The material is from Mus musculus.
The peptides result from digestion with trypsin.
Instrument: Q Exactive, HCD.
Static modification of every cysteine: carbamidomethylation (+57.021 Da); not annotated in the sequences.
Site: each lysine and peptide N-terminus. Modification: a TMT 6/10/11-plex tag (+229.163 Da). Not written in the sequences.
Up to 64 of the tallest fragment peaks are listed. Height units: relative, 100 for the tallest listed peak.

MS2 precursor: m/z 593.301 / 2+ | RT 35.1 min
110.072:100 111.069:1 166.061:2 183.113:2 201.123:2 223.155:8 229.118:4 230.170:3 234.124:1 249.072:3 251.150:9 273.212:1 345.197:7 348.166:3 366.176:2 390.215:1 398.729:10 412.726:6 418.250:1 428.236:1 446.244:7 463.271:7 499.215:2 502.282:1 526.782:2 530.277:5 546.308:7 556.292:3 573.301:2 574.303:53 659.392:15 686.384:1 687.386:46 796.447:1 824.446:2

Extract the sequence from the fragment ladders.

The precursor at m/z 593.301, charge 2+, has a neutral mass of 1184.587 Da.

Series: b; read from: N-terminus; start: a proton (1.007):
b1 345.197: +344.190 = D with the terminal +229.16
b2 446.244: +101.047 = T
b3 574.303: +128.059 = Q
b4 687.386: +113.083 = L/I
b5 824.446: +137.060 = H
How far from the last b ion to MH+ minus water? 343.14 = a gap, left open

Together the steps give DTQLH[gap 343.14], with each open stretch written as its mass. Leu and Ile weigh the same, so both are written L.

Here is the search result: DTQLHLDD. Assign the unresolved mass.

343.14 = LDD (calculated 343.138)
Peptide mass: 1184.588 Da (calculated).

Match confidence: confident, 99%
Peaks accounted for: 110.072 [immonium H]; 201.123 [internal LD-CO]; 223.155 [internal LH-CO]; 229.118 [internal LD]; 230.170 [whole tag]; 249.072 [y2]; 251.150 [internal LH]; 345.197 [b1]; 366.176 [internal HLD]; 412.726 [b5^2]; 418.250 [a2]; 428.236 [b2-H2O]; 446.244 [b2]; 499.215 [y4]; 526.782 [b7^2]; 546.308 [a3]; 556.292 [b3-H2O]; 574.303 [b3]; 659.392 [a4]; 687.386 [b4]; 796.447 [a5]; 824.446 [b5]